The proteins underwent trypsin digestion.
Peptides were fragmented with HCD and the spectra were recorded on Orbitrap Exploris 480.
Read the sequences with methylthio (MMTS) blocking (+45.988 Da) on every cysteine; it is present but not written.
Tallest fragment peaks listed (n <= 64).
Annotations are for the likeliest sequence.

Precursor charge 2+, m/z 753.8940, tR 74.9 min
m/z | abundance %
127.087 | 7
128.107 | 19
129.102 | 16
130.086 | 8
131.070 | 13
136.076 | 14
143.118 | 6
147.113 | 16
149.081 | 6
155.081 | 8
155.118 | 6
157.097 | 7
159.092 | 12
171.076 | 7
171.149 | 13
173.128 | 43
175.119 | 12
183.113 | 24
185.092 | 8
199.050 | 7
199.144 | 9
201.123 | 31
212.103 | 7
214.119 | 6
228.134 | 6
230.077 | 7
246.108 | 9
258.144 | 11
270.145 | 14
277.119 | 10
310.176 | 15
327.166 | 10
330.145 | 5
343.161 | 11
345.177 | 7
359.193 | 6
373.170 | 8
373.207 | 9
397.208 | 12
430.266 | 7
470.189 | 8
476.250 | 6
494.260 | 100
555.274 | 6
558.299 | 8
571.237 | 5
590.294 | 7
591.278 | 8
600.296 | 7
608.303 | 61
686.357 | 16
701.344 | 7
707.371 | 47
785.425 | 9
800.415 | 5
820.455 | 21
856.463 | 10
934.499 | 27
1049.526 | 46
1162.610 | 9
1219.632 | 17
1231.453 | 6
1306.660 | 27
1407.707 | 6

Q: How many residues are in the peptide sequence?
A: 14 residues in total.

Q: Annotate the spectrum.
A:
| m/z | ion |
|---|---|
| 494.26 | y4 |
| 608.30 | y5 |
| 707.37 | y6 |
| 1049.53 | y9 |
| 173.13 | a2 |
| 201.12 | b2 |
| 1306.66 | y12 |
| 934.50 | y8 |
| 183.11 | b2-H2O |
| 820.46 | y7 |
| 1219.63 | y11 |
| 129.10 | y1-H2O |
| 147.11 | y1 |
| 310.18 | y2 |
| 270.15 | b3-H2O |
| 136.08 | imm Y |
| 397.21 | y3 |
| 258.14 | internal-SGL |
| 343.16 | internal-LDN |
| 327.17 | b4-H2O |
| 246.11 | internal-TSG |
| 1162.61 | y10 |
| 185.09 | internal-PS |
| 130.09 | y1-NH3 |
| 591.28 | y5-NH3 |
| 373.17 | internal-SGLD |
| 345.18 | b4 |
| 157.10 | internal-PS-CO |
| 230.08 | internal-DN |
| 590.29 | y5-H2O |
| 212.10 | internal-NP |
| 555.27 | b6-H2O |
| 228.13 | internal-NL |
| 1407.71 | y13 |
| 476.25 | y4-H2O |
| 359.19 | internal-TSGL |
| 214.12 | internal-VN |
| 800.42 | b8 |

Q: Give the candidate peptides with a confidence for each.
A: VTSGLDNLVNPSYK
Certainty: high
Not ruled out: none

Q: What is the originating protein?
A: peptidylprolyl isomerase (AXG93_3818s1590, A0A176VH22), residues 477 to 490 (shared; other genes: 1).

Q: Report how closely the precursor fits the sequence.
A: Using the theoretical m/z of 753.8936, one obtains an error of +0.6 ppm.

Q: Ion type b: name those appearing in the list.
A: b2, b4 and b8.

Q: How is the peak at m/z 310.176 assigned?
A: m/z 310.176 is y2: the last 2 residues (YK), charge 1+.